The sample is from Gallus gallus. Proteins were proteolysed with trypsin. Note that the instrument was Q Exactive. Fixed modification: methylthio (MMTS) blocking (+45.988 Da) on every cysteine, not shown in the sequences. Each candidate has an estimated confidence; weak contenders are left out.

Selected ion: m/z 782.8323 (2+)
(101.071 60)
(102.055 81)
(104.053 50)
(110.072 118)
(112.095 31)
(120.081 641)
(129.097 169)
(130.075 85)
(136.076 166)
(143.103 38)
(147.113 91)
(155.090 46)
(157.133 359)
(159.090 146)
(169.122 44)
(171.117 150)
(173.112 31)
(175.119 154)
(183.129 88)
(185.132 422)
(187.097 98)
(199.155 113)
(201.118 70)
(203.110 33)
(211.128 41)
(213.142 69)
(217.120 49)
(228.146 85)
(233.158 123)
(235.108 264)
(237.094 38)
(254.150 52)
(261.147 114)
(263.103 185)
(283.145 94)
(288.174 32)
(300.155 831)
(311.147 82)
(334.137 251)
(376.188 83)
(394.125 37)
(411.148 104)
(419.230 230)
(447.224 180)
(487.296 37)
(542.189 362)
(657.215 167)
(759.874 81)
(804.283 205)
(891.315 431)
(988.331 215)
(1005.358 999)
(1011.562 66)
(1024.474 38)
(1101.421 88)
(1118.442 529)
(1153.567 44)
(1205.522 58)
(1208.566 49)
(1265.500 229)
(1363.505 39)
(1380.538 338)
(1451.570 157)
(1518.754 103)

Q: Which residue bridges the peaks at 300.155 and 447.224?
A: Gap of 147.069 observed, consistent with residue mass 147.068 for phenylalanine (F).

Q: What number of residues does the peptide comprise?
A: Peptide length = 13 residues.

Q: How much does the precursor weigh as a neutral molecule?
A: 1563.650 Da. Working: subtract the proton mass 1.00728 from the m/z, then multiply by 2.

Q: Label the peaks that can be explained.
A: {"175.119": "y1+ +R", "411.148": "y3+ +SC", "542.189": "y4+ +M", "657.215": "y5+ +D", "804.283": "y6+ +F", "891.315": "y7+ +S", "1005.358": "y8+ +N", "1118.442": "y9+ +L", "1265.500": "y10+ +F", "1380.538": "y11+ +D", "1451.570": "y12+ +A", "300.155": "b3+ +IAD", "447.224": "b4+ +F", "394.125": "y3-NH3+", "988.331": "y8-NH3+", "1101.421": "y9-NH3+", "1363.505": "y11-NH3+", "157.133": "a2+", "419.230": "a4+", "235.108": "int. SF", "263.103": "int. DF", "334.137": "int. ADF", "376.188": "int. DFL", "104.053": "Imm-M", "120.081": "Imm-F"}

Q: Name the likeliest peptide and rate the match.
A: {"IADFLNSFDMSCR": "99%"}

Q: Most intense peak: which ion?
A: Assignment for m/z 1005.358: y8+, i.e. the last 8 residues (NSFDMSCR), charge 1+.

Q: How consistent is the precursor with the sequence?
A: The m/z calculates to 782.8333, so the error is -1.3 ppm.